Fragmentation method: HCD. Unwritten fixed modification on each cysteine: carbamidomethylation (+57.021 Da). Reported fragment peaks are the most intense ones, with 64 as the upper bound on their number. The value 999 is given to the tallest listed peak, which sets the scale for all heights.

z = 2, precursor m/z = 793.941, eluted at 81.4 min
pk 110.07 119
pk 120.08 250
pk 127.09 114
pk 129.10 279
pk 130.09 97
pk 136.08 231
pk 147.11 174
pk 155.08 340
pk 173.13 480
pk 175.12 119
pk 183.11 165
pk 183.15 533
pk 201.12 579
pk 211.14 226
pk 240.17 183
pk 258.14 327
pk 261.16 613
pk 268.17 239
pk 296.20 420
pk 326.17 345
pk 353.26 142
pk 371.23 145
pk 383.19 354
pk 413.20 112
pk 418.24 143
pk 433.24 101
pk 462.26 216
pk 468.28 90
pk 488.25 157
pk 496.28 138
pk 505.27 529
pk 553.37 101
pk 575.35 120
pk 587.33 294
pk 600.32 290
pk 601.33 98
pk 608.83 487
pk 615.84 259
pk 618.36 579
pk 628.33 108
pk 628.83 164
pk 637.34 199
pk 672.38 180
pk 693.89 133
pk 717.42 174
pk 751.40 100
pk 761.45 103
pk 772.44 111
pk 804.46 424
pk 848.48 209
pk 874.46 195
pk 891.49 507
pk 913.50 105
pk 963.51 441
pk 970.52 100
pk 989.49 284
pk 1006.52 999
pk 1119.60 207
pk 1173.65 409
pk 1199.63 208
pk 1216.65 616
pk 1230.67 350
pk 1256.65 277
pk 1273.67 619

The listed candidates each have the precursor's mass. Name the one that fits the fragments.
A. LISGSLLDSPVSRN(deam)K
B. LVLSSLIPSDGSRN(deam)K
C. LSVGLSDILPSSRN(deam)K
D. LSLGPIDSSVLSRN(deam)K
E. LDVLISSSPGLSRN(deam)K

Chosen: D (LSLGPIDSSVLSRN(deam)K). How many b and y ions does each candidate match? 8 for A, 3 for B, 7 for C, 17 for D and 5 for E.

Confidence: secure
Matched peaks:
127.09  internal GP-CO
129.10  y1-H2O
130.09  y1-NH3
147.11  y1
155.08  internal GP
173.13  a2
183.11  b2-H2O
183.15  internal PI-CO
201.12  b2
211.14  internal PI
258.14  internal SLG
268.17  internal LGP
296.20  b3-H2O
326.17  internal PID
371.23  b4
383.19  internal GPID
413.20  internal PIDS
418.24  y3
468.28  b5
488.25  y4-NH3
505.27  y4
600.32  y11-NH3^2
601.33  y5-NH3
608.83  y11^2
618.36  y5
628.33  y12-H2O^2
628.83  y12-NH3^2
637.34  y12^2
693.89  y13^2
717.42  y6
804.46  y7
874.46  y8-NH3
891.49  y8
989.49  y9-NH3
1006.52  y9
1119.60  y10
1199.63  y11-NH3
1216.65  y11
1256.65  y12-NH3
1273.67  y12